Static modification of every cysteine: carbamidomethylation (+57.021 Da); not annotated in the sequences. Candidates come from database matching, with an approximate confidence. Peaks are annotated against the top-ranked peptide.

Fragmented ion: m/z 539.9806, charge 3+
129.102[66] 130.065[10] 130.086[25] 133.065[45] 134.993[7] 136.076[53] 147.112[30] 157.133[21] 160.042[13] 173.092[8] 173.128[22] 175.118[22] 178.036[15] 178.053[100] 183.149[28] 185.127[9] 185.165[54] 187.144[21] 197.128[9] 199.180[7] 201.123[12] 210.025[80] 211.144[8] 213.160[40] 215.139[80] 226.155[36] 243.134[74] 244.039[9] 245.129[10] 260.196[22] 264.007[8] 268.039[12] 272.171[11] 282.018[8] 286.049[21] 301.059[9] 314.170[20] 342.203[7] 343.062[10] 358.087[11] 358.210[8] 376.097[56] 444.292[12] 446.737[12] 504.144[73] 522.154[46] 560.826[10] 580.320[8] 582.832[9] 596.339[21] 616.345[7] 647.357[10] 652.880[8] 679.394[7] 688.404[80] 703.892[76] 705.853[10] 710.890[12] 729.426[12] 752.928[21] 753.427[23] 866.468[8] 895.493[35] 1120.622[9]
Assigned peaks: {"147.112": "y1+ +K", "260.196": "y2+ +L", "895.493": "y7+", "1120.622": "y9+ +PK", "560.826": "y9++", "596.339": "y10++ +A", "652.880": "y11++ +L", "688.404": "y12++ +A", "752.928": "y13++ +E", "243.134": "b2+ +IE", "314.170": "b3+ +A", "129.102": "y1-H2O+", "130.086": "y1-NH3+", "679.394": "y12-H2O++", "215.139": "a2+", "358.210": "internal-PFL", "136.076": "imm. Y", "753.427": "y13++ M+1"}
Call: IEALAPKPFLYDLK (confidence 0.99)
Modified residues: none; Elemental formula: C79H124N16O20; Calculated monoisotopic mass: 1616.9178 Da; Matched intensity: 37%; Bond coverage: 8 of 13; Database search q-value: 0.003; From protein: Small nuclear ribonucleoprotein F (snrpf, Q54XP2); Protein positions: 4-17; Measured neutral mass: 1616.920 Da

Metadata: The sample comes from Dictyostelium discoideum. The protease used was trypsin. Instrument used: Q Exactive Plus. Fragmentation used: HCD.